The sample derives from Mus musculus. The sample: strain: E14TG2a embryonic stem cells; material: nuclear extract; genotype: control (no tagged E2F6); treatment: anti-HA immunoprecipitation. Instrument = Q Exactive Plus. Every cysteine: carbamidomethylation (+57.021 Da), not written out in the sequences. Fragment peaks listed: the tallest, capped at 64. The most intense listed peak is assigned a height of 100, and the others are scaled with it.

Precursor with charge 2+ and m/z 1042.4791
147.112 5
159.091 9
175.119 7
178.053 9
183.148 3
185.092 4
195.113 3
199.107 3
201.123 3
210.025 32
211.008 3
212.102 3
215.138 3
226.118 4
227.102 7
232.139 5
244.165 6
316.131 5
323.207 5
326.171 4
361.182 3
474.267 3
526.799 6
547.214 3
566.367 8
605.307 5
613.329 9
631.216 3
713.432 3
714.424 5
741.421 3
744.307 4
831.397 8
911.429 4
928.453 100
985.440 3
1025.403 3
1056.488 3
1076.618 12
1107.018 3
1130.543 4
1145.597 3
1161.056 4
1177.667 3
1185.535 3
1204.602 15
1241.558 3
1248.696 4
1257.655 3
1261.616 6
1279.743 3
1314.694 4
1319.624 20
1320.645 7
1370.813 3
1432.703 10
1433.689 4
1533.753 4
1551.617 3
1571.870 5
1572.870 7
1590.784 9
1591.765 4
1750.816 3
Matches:
1) TTMCGTLDYLPPEMIEGR, probability 99%
Calculated mass: 2082.9424 Da
Mass error: +0.6 ppm
Matched intensity: 53%
Source protein: Aurora kinase A (Aurka, P97477)
Annotated peaks: [(175.119, "y1"), (232.139, "y2"), (361.182, "y3"), (474.267, "y4"), (605.307, "y5"), (831.397, "y7"), (928.453, "y8"), (1204.602, "y10"), (1319.624, "y11"), (1432.703, "y12"), (1533.753, "y13"), (1590.784, "y14"), (1750.816, "y15"), (911.429, "y8-NH3"), (185.092, "b2-H2O"), (316.131, "b3-H2O"), (1025.403, "b9-H2O"), (195.113, "int PP"), (199.107, "int PE-CO"), (215.138, "int TL"), (227.102, "int PE"), (1320.645, "y11+i"), (1433.689, "y12+i"), (1591.765, "y14+i")]